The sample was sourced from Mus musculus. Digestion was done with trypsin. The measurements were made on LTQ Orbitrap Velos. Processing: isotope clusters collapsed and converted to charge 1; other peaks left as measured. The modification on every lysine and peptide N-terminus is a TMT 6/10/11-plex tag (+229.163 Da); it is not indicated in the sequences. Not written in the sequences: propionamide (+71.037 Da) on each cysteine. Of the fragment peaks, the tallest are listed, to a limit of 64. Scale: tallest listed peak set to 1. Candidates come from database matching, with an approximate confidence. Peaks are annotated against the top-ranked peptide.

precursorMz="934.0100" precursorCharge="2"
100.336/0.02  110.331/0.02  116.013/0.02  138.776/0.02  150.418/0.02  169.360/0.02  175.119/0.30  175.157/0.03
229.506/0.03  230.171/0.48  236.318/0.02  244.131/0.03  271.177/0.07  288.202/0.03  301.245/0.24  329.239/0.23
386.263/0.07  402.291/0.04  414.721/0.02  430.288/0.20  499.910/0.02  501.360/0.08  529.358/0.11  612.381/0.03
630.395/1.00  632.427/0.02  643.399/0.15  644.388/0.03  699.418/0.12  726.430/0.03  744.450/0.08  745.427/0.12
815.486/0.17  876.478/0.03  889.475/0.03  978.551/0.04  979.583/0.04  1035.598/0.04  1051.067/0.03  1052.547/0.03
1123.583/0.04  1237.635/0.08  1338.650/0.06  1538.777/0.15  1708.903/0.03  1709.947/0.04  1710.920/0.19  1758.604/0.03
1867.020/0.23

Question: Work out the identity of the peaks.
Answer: 175.119 -> y1 +R, 288.202 -> y2 +L, 630.395 -> y6, 745.427 -> y7 +N[+0.9840], 889.475 -> y9 +GS, 1052.547 -> y10 +Y, 1123.583 -> y11 +A, 1338.650 -> y13 +NT, 1538.777 -> y15 +TV, 329.239 -> b1 +V, 430.288 -> b2 +T, 529.358 -> b3 +V, 643.399 -> b4 +N, 744.450 -> b5 +T, 815.486 -> b6 +A, 978.551 -> b7 +Y, 1237.635 -> b10 +GSN[+0.9840], 271.177 -> y2-NH3, 612.381 -> y6-H2O, 726.430 -> b5-H2O, 301.245 -> a1, 402.291 -> a2, 501.360 -> a3, 1867.020 -> precursor, 244.131 -> int GVS, 230.171 -> cleaved tag

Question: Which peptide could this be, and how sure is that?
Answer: VTVNTAYGSN[+0.9840]GVSVLR
Est. probability: 99%
Competing matches: none found